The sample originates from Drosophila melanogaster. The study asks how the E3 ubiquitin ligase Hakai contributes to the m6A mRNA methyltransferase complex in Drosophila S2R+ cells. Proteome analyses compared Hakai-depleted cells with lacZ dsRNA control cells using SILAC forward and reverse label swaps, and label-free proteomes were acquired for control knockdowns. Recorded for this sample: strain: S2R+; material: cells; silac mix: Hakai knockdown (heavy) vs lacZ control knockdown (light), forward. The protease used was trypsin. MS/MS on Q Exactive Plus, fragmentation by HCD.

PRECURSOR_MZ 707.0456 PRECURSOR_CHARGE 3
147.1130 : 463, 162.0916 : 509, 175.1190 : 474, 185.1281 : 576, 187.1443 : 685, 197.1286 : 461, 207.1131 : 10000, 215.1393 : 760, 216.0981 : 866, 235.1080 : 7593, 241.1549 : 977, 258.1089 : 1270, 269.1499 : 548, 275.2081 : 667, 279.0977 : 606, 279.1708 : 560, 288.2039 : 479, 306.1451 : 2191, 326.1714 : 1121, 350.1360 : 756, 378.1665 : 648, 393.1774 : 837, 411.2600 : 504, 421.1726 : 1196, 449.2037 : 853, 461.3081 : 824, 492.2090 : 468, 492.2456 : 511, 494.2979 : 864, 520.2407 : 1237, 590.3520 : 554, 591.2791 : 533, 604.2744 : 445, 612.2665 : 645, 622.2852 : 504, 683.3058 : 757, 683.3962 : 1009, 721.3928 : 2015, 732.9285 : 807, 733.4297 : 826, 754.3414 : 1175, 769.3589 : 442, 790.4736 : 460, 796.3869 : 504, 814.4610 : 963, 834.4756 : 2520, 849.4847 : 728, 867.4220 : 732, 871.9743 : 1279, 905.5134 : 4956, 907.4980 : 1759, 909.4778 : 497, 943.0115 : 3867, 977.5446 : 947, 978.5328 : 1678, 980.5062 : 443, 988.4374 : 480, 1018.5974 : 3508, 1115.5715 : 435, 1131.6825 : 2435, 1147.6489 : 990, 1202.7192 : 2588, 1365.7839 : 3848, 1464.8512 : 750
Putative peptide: YAAADYVYALLAIMESVKK (99%)
Modifications: none
Formula: C99H155N21O28S
Calculated mass: 2118.1071 Da
Intensity explained: 76%
Bond coverage: 17 of 18
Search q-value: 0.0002
From protein: CDC45L (Cdc45, O96989)
Taxon: Drosophila melanogaster
Fragment annotation: a2 (207.1131); b2 (235.1080); y8 (905.5134); y17++ (943.0115); y12 (1365.7839); y9 (1018.5974); y11 (1202.7192); y7 (834.4756); y10 (1131.6825); b3 (306.1451); y6 (721.3928); y16++ (907.4980); y18++ (978.5328); y15++ (871.9743); int AAD (258.1089); int AADY (421.1726); b7 (754.3414); y12++ (683.3962); y14++ (814.4610); int ADYV (449.2037); y13++ 13C (733.4297); y4 (461.3081); y13++ (732.9285); int ADY (350.1360); y13 (1464.8512); y2 (275.2081); int DYV (378.1665); int DY (279.0977); int AL (185.1281); y5 (590.3520); b9 (988.4374); b5 (492.2090); y1 (147.1130)